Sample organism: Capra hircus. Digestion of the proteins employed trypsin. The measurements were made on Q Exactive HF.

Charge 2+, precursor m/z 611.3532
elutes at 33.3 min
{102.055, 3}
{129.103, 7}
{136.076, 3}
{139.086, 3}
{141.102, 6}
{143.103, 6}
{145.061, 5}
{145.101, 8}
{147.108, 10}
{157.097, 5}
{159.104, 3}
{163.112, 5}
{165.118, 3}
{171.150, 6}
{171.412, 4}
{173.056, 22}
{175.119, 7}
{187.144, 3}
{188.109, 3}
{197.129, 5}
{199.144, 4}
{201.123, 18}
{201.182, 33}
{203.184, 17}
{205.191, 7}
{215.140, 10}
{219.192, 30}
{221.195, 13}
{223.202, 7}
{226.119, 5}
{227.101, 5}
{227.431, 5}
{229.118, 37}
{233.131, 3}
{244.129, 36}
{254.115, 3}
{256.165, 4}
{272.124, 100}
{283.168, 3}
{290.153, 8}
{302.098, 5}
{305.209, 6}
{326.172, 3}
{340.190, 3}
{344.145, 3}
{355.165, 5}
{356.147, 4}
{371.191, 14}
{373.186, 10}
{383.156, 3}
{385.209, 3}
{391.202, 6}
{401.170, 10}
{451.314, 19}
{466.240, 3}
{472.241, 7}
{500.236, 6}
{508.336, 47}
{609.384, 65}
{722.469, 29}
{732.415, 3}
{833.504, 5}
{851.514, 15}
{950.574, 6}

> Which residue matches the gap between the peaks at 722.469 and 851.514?
A residue mass of 129.043, that of glutamate (E), matches the observed gap of 129.045.

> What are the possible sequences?
DGVVEITGK[+304.2054]
Chance of being right: 99%
Lower-ranked matches: nothing close

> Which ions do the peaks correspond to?
102.06 imm. E | 129.10 internal GV-CO | 145.06 a2 | 157.10 internal GV | 171.15 internal VV-CO | 173.06 b2 | 187.14 internal IT-CO | 197.13 internal IT-H2O | 199.14 internal VV | 201.12 internal VE-CO | 215.14 internal IT | 229.12 internal VE | 244.13 a3 | 254.12 b3-H2O | 256.17 internal GVV | 272.12 b3 | 305.21 cleaved tag | 371.19 b4 | 385.21 internal GVVE | 451.31 y1 | 472.24 a5 | 500.24 b5 | 508.34 y2 | 609.38 y3 | 722.47 y4 | 833.50 y5-H2O | 851.51 y5 | 950.57 y6

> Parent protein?
SHSP domain-containing protein (A0A8C2S7Y3), residues 111 to 119; the same sequence is also encoded elsewhere (other genes: 4).

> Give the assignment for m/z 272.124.
The ion observed at m/z 272.124 is b3. It represents the first 3 residues (DGV), charge 1+.